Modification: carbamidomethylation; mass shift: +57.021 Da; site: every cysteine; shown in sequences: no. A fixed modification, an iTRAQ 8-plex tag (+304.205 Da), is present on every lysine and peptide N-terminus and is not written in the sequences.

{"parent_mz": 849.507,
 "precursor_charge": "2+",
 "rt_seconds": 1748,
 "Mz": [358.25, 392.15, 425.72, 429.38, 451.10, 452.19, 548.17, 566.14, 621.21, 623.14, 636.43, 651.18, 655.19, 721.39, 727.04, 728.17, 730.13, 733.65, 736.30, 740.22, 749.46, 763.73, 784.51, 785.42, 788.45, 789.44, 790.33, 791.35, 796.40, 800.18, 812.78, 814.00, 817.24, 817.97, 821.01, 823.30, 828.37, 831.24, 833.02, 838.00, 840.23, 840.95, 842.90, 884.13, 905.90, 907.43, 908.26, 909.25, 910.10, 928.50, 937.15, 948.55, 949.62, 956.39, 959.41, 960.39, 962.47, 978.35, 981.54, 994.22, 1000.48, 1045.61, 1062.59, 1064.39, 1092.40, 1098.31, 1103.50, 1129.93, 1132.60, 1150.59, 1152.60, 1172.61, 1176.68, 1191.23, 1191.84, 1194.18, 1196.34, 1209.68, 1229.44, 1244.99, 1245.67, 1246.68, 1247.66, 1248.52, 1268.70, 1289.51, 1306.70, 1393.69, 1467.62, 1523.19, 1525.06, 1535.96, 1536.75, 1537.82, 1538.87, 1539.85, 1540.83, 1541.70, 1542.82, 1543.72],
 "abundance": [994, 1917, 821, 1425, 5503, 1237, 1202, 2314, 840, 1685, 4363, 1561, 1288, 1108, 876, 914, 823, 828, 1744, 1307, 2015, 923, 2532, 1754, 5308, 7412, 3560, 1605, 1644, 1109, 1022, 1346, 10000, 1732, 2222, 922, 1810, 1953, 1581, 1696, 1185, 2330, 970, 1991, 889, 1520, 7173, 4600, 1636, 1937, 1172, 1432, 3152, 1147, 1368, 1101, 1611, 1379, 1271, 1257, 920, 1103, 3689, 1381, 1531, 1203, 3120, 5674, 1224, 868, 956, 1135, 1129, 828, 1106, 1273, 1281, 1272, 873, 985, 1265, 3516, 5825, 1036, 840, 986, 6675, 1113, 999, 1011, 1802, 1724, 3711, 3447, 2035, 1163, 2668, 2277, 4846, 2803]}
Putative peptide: SPFLVNGLDK (confident, 99%)
Modifications: only the fixed ones; Calculated mass: 1696.9973 Da; Bond coverage: 8 of 9; Precursor neutral mass: 1696.999 Da; Order not fixed by the main ion series: G7-L8
Interpreted peaks: b(1) 392.15, y(5)²⁺ 425.72, y(1) 451.10, y(1) 13C 452.19, y(2) 566.14, b(3) 636.43, a(4) 721.39, y(4) 736.30, b(4) 749.46, y(6) 949.62, b(6) 962.47, y(7)-NH3 1045.61, y(7) 1062.59, b(8) 1132.60, y(8) 1209.68, b(9) 1247.66, b(9) 13C 1248.52, y(9) 1306.70

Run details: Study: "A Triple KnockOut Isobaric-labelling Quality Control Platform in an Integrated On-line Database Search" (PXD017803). Species of origin: Saccharomyces cerevisiae. The sample was digested using trypsin. The fragments were produced by CID. Fragment m/z values are accurate only to about 0.5.